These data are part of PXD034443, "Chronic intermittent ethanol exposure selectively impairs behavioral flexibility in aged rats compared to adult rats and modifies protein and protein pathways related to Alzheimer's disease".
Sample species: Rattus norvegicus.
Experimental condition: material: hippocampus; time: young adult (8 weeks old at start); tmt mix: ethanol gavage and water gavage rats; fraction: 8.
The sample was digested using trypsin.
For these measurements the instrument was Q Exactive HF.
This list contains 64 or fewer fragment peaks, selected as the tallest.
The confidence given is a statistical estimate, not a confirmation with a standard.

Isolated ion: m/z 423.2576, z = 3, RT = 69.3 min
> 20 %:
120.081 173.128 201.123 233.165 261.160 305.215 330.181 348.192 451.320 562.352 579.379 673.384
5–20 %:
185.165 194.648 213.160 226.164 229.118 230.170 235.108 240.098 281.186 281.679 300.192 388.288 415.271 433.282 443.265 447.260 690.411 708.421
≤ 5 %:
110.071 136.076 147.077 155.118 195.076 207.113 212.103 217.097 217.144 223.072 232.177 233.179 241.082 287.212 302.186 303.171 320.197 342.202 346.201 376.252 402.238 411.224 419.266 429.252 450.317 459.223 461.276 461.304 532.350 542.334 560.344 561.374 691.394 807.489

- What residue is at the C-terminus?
  It is lysine (K).

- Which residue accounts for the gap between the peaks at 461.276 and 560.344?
  Taking the difference yields 99.068, in agreement with valine (V), residue mass 99.068.

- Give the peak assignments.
  y1 +K[+304.2071] 451.320
y1++ 226.164
y2 +Q 579.379
y3 +E 708.421
y4 +V 807.489
b2 +IF 261.160
b3 +S 348.192
b4 +I 461.276
b5 +V 560.344
y2-NH3 562.352
y2-NH3++ 281.679
y3-H2O 690.411
y3-NH3 691.394
y3-NH3++ 346.201
b3-H2O 330.181
b4-H2O 443.265
b5-H2O 542.334
a2 233.165
a3 320.197
a4 433.282
a5 532.350
internal SI-CO 173.128
internal IV-CO 185.165
internal SI 201.123
internal FS-CO 207.113
internal IV 213.160
internal FS-H2O 217.097
internal VE 229.118
internal FS 235.108
internal SIV 300.192
internal IVE 342.202
internal FSIV 447.260
imm. F 120.081
tag ion 305.215

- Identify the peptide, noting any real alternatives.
  IFSIVEQK[+304.2071]
Posterior probability: 99%